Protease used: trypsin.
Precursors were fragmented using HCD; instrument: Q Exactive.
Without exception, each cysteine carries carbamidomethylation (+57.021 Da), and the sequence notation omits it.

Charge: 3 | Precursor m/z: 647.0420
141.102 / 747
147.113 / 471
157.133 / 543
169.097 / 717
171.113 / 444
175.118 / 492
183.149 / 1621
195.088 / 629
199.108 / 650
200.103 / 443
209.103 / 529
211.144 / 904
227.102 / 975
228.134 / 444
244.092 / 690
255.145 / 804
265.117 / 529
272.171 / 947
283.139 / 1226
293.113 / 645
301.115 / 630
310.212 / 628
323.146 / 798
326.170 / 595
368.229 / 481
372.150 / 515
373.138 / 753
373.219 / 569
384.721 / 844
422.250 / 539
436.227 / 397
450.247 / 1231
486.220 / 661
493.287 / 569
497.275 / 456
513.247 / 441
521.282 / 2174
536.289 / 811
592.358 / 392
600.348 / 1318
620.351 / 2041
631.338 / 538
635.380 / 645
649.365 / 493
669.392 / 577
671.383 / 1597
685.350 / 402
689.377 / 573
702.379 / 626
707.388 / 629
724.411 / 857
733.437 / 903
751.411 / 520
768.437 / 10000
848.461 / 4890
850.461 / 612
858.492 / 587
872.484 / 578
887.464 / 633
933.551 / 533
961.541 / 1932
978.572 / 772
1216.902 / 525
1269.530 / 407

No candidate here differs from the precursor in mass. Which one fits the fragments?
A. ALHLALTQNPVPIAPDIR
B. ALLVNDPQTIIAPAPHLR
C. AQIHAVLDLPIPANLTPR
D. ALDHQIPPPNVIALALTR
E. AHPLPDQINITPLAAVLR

Option C: AQIHAVLDLPIPANLTPR.

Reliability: very high
Matched peaks: 768.44 is y7+ | 848.46 is b8+ | 521.28 is b5+ | 620.35 is b6+ | 961.54 is b9+ | 183.15 is LP-CO internal | 671.38 is y6+ | 600.35 is y5+ | 450.25 is b4+ | 283.14 is PAN internal | 272.17 is y2+ | 211.14 is LP internal | 733.44 is b7+ | 384.72 is y7++ | 255.15 is y2-NH3+ | 978.57 is y9+ | 141.10 is PA-CO internal | 169.10 is PA internal | 199.11 is TP internal | 326.17 is DLP internal | 373.22 is y3+ | 493.29 is a5+ | 422.25 is a4+ | 933.55 is a9+ | 209.10 is HA internal | 751.41 is y7-NH3+ | 175.12 is y1+ | 171.11 is AV internal | 228.13 is NL internal | 200.10 is b2+ | 592.36 is a6+